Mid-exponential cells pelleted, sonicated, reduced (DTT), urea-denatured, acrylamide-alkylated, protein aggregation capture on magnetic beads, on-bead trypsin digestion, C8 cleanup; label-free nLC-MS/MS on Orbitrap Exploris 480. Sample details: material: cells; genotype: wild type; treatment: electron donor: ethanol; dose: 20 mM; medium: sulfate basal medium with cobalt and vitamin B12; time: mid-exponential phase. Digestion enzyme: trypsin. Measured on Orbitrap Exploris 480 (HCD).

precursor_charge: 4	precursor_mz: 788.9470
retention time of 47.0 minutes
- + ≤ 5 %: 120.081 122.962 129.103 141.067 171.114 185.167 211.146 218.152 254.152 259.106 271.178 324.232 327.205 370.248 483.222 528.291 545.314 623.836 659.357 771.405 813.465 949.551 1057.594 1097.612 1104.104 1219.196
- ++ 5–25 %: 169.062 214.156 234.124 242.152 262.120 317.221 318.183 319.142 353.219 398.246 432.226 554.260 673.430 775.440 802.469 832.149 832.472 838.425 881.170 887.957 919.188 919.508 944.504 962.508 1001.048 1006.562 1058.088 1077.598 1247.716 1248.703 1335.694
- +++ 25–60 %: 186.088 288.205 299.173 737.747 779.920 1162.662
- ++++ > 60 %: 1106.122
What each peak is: F immonium = 120.081; b2-NH3 = 169.062; internal-GI = 171.114; b2 = 186.088; internal-LP = 211.146; internal-NF-CO = 234.124; internal-NF = 262.120; a3 = 271.178; y2 = 288.205; b3 = 299.173; internal-FGI = 318.183; internal-NFG = 319.142; internal-ILP = 324.232; internal-NLV = 327.205; a4 = 370.248; b4 = 398.246; internal-NFGI = 432.226; y11(2+) = 623.836; b6 = 659.357; y20(3+) = 737.747; y21(3+) = 775.440; y23(3+) = 832.149; y15(2+) = 838.425; y24(3+) = 881.170; y16(2+) = 887.957; y25(3+) = 919.188; y17(2+) = 944.504; y18(2+) = 1001.048; y19(2+) = 1057.594; y19(2+) isotope = 1058.088; y20-NH3(2+) = 1097.612; y20(2+) = 1106.122; y21(2+) = 1162.662; y22(2+) = 1219.196; y23(2+) = 1247.716
Ranked matches:
1. ANLVNFGILPLLLVDKADYDRIPAGADIR | almost certain
PTMs: none
Precursor error: +6.2 ppm
Bonds covered: 15 of 28
Source protein: Aconitate hydratase A (C3Y92_03145, A0A4P6HY93)
Precursor neutral mass: 3151.759 Da
Order not shown by the fragments: A1-N2, D15-D18, Y19-D27, I28-R29
Looks chimeric with: QISGNAGFEGSIVVAK/2 at m/z 788.93, with y2 = 218.152; b2 = 242.152; y3 = 317.221; y7 = 673.430; y8 = 802.469; y10 = 1006.562; y11 = 1077.598; y14 = 1335.694